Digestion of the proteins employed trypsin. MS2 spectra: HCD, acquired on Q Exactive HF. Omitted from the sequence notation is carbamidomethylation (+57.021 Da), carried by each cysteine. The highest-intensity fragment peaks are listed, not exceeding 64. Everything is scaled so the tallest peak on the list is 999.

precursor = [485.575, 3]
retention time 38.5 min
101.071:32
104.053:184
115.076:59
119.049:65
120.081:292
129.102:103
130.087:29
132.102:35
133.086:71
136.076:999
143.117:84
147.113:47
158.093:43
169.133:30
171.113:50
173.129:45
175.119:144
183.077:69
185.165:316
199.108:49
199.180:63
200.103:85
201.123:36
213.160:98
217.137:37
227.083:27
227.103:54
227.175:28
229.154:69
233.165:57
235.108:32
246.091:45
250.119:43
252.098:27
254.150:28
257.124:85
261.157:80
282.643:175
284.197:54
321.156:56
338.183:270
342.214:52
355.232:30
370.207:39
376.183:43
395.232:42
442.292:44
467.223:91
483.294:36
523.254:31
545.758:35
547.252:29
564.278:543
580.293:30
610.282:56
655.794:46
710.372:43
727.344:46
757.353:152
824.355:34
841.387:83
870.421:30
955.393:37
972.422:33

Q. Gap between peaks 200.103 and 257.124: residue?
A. Difference 57.021, in line with glycine (G) (residue mass 57.021).

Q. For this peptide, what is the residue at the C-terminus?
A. Arginine, R.

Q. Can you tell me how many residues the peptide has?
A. It contains 12 residues.

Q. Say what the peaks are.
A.
136.076	imm(Y)
564.278	y4+
338.183	y2+
104.053	imm(M)
282.643	y4++
175.119	y1+
467.223	y3+
257.124	b3+
200.103	b2+
143.117	int(GL-CO)
841.387	y6+
183.077	b2-NH3+
199.180	int(LL-CO)
321.156	y2-NH3+
284.197	int(GLL)
227.103	int(PE)
342.214	a4+
171.113	int(GL)
199.108	int(PE-CO)
727.344	y5+
246.091	int(MN)
710.372	b7-H2O+
158.093	y1-NH3+
370.207	b4+
955.393	y7-NH3+
483.294	b5+
824.355	y6-NH3+
972.422	y7+
101.071	imm(Q)
547.252	y4-NH3+
227.175	int(LL)

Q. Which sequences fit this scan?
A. AQGLLMNYPEYR
ID confidence: very high

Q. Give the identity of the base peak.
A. The annotation at m/z 136.076 is imm(Y), which stands for the immonium ion of tyrosine.

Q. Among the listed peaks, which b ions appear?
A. b2, b3, b4 and b5.